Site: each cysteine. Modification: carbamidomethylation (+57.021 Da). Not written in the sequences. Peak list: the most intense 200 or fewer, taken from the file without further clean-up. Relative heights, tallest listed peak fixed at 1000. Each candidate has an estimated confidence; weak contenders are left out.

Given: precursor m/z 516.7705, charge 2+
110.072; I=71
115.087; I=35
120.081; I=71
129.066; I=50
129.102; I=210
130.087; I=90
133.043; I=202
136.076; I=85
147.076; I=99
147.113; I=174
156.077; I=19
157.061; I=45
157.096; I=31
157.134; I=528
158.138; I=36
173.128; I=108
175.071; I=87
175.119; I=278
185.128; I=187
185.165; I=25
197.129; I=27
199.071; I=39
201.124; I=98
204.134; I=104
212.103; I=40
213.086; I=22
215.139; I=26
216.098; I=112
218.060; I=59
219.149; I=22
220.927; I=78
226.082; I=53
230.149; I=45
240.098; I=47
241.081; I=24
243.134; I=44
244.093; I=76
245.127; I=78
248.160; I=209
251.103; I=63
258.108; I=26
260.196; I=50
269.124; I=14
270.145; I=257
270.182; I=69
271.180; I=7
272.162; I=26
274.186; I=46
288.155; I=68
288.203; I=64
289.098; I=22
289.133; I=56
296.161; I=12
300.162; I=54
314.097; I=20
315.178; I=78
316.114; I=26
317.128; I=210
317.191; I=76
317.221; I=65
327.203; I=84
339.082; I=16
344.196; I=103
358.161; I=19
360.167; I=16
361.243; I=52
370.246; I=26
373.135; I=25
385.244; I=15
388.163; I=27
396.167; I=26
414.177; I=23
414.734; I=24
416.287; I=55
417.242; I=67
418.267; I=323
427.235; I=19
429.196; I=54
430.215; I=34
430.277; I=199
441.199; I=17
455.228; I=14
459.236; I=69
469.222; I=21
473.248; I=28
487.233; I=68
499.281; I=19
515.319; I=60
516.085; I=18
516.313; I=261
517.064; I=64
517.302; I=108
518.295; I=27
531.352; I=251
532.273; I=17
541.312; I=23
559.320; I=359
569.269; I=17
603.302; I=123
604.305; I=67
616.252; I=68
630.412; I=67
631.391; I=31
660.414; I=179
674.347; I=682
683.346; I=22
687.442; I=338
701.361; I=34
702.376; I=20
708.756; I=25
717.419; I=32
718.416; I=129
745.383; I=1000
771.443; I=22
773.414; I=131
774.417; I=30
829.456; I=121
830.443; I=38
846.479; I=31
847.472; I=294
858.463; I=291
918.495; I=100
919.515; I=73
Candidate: SSLADEIAAR (high, 99%)
Mods: none
Chemical formula: C42H73N13O17
Calculated monoisotopic mass: 1031.5247 Da
Precursor error: +1.7 ppm
Intensity explained: 31%
Backbone bonds with an ion: 8 of 9
Source protein: Uncharacterized protein LOC725148 (725148, A0A7M7H0E8)
Protein positions: 47-56
Precursor neutral mass: 1031.526 Da
Fragment matches: y7 (745.383), y6 (674.347), y5 (559.320), y8 (858.463), y1 (175.119), b3-H2O (270.145), y4 (430.277), a2 (147.076), b2 (175.071), y3 (317.191), b3 (288.155), internal-LADE (429.196), b2-H2O (157.061), y9 2+ (473.248), internal-ADE (316.114), internal-SLA (272.162), y5-H2O (541.312), internal-DEI (358.161)

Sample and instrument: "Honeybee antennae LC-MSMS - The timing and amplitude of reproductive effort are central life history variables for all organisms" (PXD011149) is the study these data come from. The sample is from Apis mellifera. Peptides were produced with trypsin as the protease. Instrument of acquisition: Q Exactive.